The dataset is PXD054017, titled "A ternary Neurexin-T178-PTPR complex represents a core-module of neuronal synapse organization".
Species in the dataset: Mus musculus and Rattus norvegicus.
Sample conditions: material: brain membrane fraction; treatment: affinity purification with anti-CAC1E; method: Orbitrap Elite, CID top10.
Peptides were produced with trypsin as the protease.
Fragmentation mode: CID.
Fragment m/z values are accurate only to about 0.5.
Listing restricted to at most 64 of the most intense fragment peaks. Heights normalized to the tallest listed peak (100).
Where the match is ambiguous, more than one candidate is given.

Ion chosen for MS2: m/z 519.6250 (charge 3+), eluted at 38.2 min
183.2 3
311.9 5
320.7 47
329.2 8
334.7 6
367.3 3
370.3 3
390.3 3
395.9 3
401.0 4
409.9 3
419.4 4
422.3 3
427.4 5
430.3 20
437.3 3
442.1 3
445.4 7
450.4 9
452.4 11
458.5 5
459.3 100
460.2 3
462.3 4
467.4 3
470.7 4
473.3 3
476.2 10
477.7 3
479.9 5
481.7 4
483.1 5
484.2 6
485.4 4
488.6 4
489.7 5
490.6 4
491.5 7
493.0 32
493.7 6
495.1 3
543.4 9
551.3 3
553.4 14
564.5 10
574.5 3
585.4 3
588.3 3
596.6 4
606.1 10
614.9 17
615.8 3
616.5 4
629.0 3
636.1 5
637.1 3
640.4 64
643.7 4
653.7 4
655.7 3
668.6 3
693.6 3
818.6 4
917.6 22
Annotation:
  329.2 y3 +GPR
  430.3 y4 +T
  543.4 y5 +I
  640.4 y6 +P
  320.7 y6²⁺
  370.3 y7²⁺ +V
  476.2 y9²⁺ +PD
  553.4 y11²⁺ +PG
  452.4 b4
  818.6 b8
  409.9 b8²⁺
  917.6 b9 +V
  459.3 b9²⁺
  564.5 b11²⁺ +PI
  614.9 b12²⁺ +T
  450.4 b9-H2O²⁺
  606.1 b12-H2O²⁺
Plausible peptides: {"RPPTPGPDVPITGPR": "almost certain"}
Modifications: none | Formula: C69H113N21O20 | Precursor mass error: +3.9 ppm | Intensity explained: 63% | Bond coverage: 7 of 14 | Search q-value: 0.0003 | Neutral mass: 1555.853 Da | Residues whose order the peaks leave open: R1-T4, P5-G6, P7-D8, G13-R15